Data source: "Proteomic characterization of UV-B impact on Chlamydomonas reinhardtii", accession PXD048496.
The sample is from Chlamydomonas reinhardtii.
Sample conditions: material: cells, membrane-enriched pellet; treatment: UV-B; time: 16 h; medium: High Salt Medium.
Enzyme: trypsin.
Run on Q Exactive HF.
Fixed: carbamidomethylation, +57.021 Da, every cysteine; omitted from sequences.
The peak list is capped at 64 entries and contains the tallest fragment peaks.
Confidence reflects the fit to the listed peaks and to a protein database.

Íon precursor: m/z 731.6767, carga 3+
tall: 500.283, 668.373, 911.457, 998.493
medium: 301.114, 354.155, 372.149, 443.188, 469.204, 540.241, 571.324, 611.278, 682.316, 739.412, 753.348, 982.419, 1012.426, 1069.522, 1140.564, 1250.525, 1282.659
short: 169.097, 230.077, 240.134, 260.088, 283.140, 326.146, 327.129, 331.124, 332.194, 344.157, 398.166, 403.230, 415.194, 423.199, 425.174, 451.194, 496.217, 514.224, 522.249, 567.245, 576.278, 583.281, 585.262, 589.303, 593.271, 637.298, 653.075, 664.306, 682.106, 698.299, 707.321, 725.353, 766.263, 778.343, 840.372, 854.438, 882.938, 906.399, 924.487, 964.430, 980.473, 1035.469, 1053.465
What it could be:
  GGDAAAPAAGGDAAAASGDAPAPAGGAK (almost certain, 99%)
Calculated monoisotopic mass: 2192.0094 Da; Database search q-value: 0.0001; Observed mass: 2192.008 Da; Residues whose order the peaks leave open: G1-D3, G10-A13, G25-K28
Marked peaks: 668.373 y8, 500.283 y6, 998.493 y12, 911.457 y11, 739.412 y9, 1069.522 y13, 682.316 b9, 611.278 b8, 982.419 b13, 443.188 b6, 469.204 internal-PAAGGD, 540.241 b7, 1140.564 y14, 372.149 b5, 571.324 y7, 301.114 b4, 1053.465 b14, 854.438 y10, 778.343 b11-18, 425.174 b6-18, 593.271 b8-18, 980.473 y12-18, 332.194 y4, 583.281 a8, 664.306 b9-18, 169.097 internal-AP, 230.077 b3, 260.088 internal-SGD, 415.194 a6, 240.134 internal-AAP, 344.157 a5, 403.230 y5, 331.124 internal-ASGD, 283.140 internal-PAGG